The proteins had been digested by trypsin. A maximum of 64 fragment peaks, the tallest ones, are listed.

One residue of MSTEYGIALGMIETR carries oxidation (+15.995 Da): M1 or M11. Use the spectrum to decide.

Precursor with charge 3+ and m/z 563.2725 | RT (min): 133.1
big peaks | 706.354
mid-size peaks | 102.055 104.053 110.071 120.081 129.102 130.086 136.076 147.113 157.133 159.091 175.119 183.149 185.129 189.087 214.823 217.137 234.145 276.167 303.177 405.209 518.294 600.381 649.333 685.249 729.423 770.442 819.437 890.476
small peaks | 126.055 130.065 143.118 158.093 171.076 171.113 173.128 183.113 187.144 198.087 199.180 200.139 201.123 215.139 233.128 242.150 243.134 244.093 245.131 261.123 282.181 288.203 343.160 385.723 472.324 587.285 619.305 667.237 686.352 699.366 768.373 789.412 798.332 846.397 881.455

The modification is placed on M1, which gives M[Oxidation]STEYGIALGMIETR. M1 accounts for y5 at 649.333, y6 at 706.354 and y7 at 819.437, which M11 cannot do.

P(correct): 0.99
Identified fragments: 175.119 [y1], 276.167 [y2], 405.209 [y3], 518.294 [y4], 649.333 [y5], 706.354 [y6], 819.437 [y7], 890.476 [y8], 685.249 [b6], 798.332 [b7], 158.093 [y1-NH3], 171.076 [b2-CH4SO], 667.237 [b6-H2O], 242.150 [int(GIA)], 102.055 [Imm-E], 104.053 [Imm-M], 136.076 [Imm-Y]